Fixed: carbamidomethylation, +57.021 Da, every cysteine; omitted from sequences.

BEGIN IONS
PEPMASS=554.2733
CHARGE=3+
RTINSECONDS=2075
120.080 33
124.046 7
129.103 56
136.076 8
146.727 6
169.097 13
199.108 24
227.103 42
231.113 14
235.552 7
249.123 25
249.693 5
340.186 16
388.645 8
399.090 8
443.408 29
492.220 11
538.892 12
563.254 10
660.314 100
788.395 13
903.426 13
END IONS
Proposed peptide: EFAPELADKPACGGAK (prob. 0.90)
Modifications: only the fixed ones | Theoretical neutral mass: 1659.7927 Da | Error: +3.3 ppm | Explained intensity: 47% | Bonds covered: 5 of 15 | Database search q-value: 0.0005 | Protein match: Fe/B12 periplasmic-binding domain-containing protein (HMPREF9195_00869, A0AA87TGX8) | Location: 89-104 | Observed mass: 1659.798 Da | Residues whose order the peaks leave open: E1-A7, C12-K16
What each peak is:
ion	m/z
F immonium	120.080
internal AP	169.097
a2	249.123
y5	492.220
y6	563.254
y7	660.314
y8	788.395
y9	903.426

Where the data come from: Experimental condition: material: cell pellet. For digestion, trypsin was used. Source instrument: Q Exactive.